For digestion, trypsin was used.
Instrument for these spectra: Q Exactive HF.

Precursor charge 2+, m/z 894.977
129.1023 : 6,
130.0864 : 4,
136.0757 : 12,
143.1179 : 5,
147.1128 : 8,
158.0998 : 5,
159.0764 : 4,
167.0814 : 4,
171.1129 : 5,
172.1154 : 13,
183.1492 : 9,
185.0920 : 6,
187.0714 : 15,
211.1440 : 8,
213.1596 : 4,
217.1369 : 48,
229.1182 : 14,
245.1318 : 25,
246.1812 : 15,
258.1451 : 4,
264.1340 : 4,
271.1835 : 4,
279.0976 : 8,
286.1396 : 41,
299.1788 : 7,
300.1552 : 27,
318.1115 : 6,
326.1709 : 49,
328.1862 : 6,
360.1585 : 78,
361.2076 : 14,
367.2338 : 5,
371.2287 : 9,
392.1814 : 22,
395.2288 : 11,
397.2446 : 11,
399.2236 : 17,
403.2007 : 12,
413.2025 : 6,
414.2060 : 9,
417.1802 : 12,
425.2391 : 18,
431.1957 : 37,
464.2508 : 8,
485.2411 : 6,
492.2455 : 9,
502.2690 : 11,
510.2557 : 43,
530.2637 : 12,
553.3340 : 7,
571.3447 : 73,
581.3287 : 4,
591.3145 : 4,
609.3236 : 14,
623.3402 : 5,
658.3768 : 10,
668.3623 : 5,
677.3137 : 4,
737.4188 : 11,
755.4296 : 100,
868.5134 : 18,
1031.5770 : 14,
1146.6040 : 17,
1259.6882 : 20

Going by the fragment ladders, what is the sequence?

For the precursor at m/z 894.977 in charge state 2+, the neutral mass is 1787.939 Da.

y ladder from the C-terminus, baseline water + proton = 19.018:
y1 147.1128: +128.0950 = K
y2 246.1812: +99.0684 = V
y3 361.2076: +115.0264 = D
y5 571.3447: +210.1371 = a gap (could be L/I + P, in either order)
y6 658.3768: +87.0321 = S
y7 755.4296: +97.0528 = P
y8 868.5134: +113.0838 = L/I
y9 1031.5770: +163.0636 = Y
y10 1146.6040: +115.0270 = D
y11 1259.6882: +113.0842 = L/I
Subtract the last y ion from the whole peptide (MH+): 529.26 = residues left unassigned

b series from the N-terminal end, starting value H+ (1.007):
b2 245.1318: +244.1245 = a gap (could be F + P, or L/I + M, in either order)
b3 360.1585: +115.0267 = D
b4 431.1957: +71.0372 = A
b5 530.2637: +99.0680 = V

Combined: [gap 244.1245]DAVLDYLPS[gap 210.1371]DVK. These steps give only the mass of each gap. L is written for L/I.

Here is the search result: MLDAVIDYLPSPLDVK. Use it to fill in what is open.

ML accounts for the 244.1245 gap (calc. 244.125).
PL accounts for the 210.1371 gap (calc. 210.137).
Total: 1787.938 Da calculated, 1787.939 Da from the precursor.

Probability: 99%
Identified fragments: 147.1128 y1, 246.1812 y2, 361.2076 y3, 571.3447 y5, 658.3768 y6, 755.4296 y7, 868.5134 y8, 1031.5770 y9, 1146.6040 y10, 1259.6882 y11, 245.1318 b2, 360.1585 b3, 431.1957 b4, 530.2637 b5, 129.1023 y1-H2O, 130.0864 y1-NH3, 553.3340 y5-H2O, 737.4188 y7-H2O, 217.1369 a2, 403.2007 a4, 502.2690 a5, 143.1179 int(AV-CO), 159.0764 int(DA-CO), 167.0814 int(PS-H2O), 171.1129 int(AV), 183.1492 int(LP-CO), 185.0920 int(PS), 187.0714 int(DA), 211.1440 int(LP), 213.1596 int(VI), 229.1182 int(LD), 279.0976 int(DY), 286.1396 int(DAV), 300.1552 int(LDA), 326.1709 int(PLD), 328.1862 int(VID), 392.1814 int(IDY), 395.2288 int(LPSP), 399.2236 int(LDAV), 413.2025 int(SPLD), 425.2391 int(PLDV), 510.2557 int(PSPLD), 609.3236 int(PSPLDV), 136.0757 Y immonium